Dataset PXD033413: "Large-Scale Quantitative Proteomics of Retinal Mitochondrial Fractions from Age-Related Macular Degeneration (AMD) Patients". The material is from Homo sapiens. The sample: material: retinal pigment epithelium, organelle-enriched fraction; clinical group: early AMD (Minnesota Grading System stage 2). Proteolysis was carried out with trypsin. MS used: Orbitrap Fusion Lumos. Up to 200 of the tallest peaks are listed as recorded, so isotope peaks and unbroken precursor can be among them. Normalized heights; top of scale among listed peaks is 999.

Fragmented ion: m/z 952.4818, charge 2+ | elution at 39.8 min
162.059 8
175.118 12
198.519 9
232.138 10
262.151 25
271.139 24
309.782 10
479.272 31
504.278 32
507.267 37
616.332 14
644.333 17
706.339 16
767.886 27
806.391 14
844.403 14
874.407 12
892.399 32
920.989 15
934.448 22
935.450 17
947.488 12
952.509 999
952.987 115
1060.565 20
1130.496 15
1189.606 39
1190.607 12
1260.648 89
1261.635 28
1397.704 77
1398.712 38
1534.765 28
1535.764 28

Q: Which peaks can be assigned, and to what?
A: 175.118 [y1 +R], 262.151 [y2 +S], 504.278 [y4 +IE], 706.339 [y6 +SD], 947.488 [y8 +QI], 1060.565 [y9 +L], 1189.606 [y10 +E], 1260.648 [y11 +A], 1397.704 [y12 +H], 1534.765 [y13 +H], 767.886 [y13^2], 271.139 [b3 +AAQ], 507.267 [b5 +VH], 644.333 [b6 +H], 844.403 [b8 +AE], 479.272 [a5], 616.332 [a6], 1190.607 [y10 iso1], 1398.712 [y12 iso1], 1535.764 [y13 iso1]

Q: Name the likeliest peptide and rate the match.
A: AAQVHHAELQISDIESR
P(correct): 0.99
Next best: none in contention

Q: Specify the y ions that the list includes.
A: y1, y2, y4, y6, y8, y9, y10, y11, y12 and y13.

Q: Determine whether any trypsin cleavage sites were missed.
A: The peptide contains none.

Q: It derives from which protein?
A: Rab effector MyRIP (MYRIP, Q8NFW9), residues 745 to 761.

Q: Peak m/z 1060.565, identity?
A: The peak at m/z 1060.565 is assigned to y9, which represents the last 9 residues (LQISDIESR), charge 1+.